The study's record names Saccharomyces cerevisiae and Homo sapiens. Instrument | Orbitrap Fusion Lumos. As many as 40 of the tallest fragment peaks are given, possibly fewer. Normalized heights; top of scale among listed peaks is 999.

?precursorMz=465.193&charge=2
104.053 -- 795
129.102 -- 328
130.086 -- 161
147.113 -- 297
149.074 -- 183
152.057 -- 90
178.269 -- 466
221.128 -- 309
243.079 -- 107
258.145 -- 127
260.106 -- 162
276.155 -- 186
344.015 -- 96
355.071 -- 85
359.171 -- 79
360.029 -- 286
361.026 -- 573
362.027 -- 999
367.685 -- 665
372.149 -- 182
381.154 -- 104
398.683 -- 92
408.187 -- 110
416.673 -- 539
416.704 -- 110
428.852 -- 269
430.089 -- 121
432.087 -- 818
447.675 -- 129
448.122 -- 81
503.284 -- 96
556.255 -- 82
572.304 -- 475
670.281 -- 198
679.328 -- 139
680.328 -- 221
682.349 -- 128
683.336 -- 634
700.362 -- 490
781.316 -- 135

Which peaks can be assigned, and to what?
m/z 104.053: immonium M
m/z 700.362: y_6-H3PO4+
m/z 572.304: y_5-H3PO4+
m/z 129.102: y_1-H2O+
m/z 147.113: y_1+
m/z 670.281: y_5+
m/z 276.155: y_2+
m/z 260.106: b_2+
m/z 130.086: y_1-NH3+
m/z 781.316: y_6-NH3+
m/z 258.145: y_2-H2O+
m/z 243.079: b_2-NH3+
m/z 503.284: y_4+
m/z 556.255: b_5-H3PO4+

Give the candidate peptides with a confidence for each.
#1 MQS(+79.97)QVEK, 99%

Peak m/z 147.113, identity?
You are looking at y_1+ at m/z 147.113, which corresponds to the last residue (K), charge 1+.

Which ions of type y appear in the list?
y1, y2, y4 and y5.